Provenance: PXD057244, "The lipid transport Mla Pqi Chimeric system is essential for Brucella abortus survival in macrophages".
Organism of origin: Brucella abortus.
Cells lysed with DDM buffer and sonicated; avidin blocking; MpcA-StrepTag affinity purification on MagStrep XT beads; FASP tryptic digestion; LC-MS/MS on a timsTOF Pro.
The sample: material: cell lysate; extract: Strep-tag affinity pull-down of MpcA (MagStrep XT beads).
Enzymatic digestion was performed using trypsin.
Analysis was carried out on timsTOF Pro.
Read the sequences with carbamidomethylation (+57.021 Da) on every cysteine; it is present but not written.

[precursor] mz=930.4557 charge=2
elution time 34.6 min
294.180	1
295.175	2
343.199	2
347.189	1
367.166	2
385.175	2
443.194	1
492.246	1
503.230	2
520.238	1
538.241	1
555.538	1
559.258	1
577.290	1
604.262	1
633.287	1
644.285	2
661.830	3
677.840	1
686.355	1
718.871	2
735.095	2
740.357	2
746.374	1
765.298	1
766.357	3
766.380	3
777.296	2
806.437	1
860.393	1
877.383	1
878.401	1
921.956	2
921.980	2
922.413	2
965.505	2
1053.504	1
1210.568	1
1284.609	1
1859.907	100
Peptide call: YSSSLLDEPKYPADFK
Assignment confidence: good
Other possibilities: n/a
Mods: none; Monoisotopic mass: 1858.8989 Da; Share of listed intensity explained: 71%; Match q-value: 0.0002; From protein: ABC transporter, periplasmic substrate-binding protein, hypothetical (BruAb1_0010, Q57G01); Taxon: Brucella abortus; Neutral mass: 1858.897 Da
Fragment annotation:
y2 294.18
b5-H2O 520.24
y5 577.29
y11²⁺ 661.83
y6 740.36
b7 766.36
b8-H2O 877.38
y8 965.51
prec 1859.91